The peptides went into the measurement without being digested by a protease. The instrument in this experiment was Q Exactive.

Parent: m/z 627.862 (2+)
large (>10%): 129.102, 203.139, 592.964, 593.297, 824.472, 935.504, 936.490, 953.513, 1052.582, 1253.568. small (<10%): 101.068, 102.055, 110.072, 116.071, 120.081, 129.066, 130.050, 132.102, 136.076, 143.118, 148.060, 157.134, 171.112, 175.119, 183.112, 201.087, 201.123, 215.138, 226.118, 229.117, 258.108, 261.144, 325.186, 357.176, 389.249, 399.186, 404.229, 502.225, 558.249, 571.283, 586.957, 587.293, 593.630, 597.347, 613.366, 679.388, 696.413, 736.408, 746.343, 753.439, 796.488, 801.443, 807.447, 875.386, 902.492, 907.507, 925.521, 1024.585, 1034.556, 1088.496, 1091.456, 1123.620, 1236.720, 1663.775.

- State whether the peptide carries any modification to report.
  None to report.

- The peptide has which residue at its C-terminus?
  Residue: leucine or isoleucine (L/I).

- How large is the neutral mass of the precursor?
  Evaluating 2 × (m/z − 1.00728) gives 1253.709 Da.

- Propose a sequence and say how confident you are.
    QNVRVVGAEVAL (0.99)

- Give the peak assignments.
  b9 = 953.51, b9-H2O = 935.50, b10 = 1052.58, b8 = 824.47, y2 = 203.14, b9-NH3 = 936.49, immonium E = 102.06, a10 = 1024.59, a9 = 925.52, y1 = 132.10, b6 = 696.41, b7-NH3 = 736.41, b11 = 1123.62, b8-NH3 = 807.45, b6-NH3 = 679.39, internal VA = 171.11, b7 = 753.44, internal GAE = 258.11, internal GA = 129.07, internal EV-CO = 201.12, internal EV = 229.12, internal VA-CO = 143.12, internal VGAE = 357.18, b8-NH3(2+) = 404.23, b5 = 597.35, internal AE = 201.09

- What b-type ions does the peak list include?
  b5, b6, b7, b8, b9, b10 and b11.

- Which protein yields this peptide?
  Pancreatic triacylglycerol lipase (Pnlip, Q6P8U6), residues 136 to 147; number of other genes with the same peptide: 1.